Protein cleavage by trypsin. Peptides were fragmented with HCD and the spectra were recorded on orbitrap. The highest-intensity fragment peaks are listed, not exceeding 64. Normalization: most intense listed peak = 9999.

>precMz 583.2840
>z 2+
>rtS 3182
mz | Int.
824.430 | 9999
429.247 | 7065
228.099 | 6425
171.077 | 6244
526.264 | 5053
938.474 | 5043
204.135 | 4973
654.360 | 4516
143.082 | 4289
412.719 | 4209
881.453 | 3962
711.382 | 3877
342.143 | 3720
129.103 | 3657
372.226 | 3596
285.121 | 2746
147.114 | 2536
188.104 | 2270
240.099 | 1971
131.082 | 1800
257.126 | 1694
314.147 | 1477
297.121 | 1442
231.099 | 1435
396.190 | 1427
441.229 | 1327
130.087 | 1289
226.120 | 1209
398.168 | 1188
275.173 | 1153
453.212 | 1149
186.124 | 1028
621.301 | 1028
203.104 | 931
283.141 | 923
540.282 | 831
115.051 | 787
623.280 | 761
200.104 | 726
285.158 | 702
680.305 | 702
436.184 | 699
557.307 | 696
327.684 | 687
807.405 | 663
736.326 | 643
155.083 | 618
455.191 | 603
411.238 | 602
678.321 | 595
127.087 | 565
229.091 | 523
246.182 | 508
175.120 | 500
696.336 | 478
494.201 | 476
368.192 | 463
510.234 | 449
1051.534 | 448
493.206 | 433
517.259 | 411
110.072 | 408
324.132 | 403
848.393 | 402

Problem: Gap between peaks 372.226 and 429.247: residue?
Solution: A gap of 57.021 fits glycine (G), residue mass 57.021.

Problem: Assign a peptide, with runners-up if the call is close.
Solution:
1. GGP[Oxidation]GGP[Oxidation]GPQGPAGK: 90%

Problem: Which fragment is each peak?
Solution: 147.114 (y1), 204.135 (y2), 275.173 (y3), 372.226 (y4), 429.247 (y5), 557.307 (y6), 654.360 (y7), 327.684 (y7^2), 711.382 (y8), 824.430 (y9), 412.719 (y9^2), 881.453 (y10), 441.229 (y10^2), 938.474 (y11), 526.264 (y12^2), 115.051 (b2), 228.099 (b3), 285.121 (b4), 342.143 (b5), 455.191 (b6), 129.103 (y1-H2O), 130.087 (y1-NH3), 186.124 (y2-H2O), 540.282 (y6-NH3), 807.405 (y9-NH3), 324.132 (b5-H2O), 494.201 (b7-H2O), 200.104 (a3), 257.126 (a4), 314.147 (a5), 127.087 (int(GP-CO)), 143.082 (int(GP[Oxidation]-CO)), 155.083 (int(GP)), 171.077 (int(GP[Oxidation])), 226.120 (int(PQ)), 283.141 (int(GPQ)), 396.190 (int(P[Oxidation]GPQ)), 398.168 (int(P[Oxidation]GGP[Oxidation]G)), 453.212 (int(P[Oxidation]GPQG))

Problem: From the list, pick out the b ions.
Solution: b2, b3, b4, b5 and b6.